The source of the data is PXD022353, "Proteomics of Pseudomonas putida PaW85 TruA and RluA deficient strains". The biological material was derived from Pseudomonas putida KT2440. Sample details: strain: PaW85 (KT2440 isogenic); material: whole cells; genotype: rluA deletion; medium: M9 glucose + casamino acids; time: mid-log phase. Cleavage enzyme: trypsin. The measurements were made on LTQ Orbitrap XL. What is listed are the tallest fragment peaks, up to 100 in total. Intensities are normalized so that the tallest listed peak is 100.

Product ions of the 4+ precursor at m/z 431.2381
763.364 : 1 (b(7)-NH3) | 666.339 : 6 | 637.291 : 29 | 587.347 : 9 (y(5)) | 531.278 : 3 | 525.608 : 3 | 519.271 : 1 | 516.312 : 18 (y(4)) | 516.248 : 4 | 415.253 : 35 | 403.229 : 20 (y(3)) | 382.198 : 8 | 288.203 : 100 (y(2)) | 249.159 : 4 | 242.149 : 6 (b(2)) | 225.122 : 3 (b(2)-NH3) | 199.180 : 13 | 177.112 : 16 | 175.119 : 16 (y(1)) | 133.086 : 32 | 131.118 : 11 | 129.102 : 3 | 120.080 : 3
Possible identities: {"LQSDAHKINQALDIR": "fairly high"}
Modified residues: none
Calculated mass: 1720.9220 Da
Share of listed intensity explained: 50%
Cleavages seen: 6 of 14
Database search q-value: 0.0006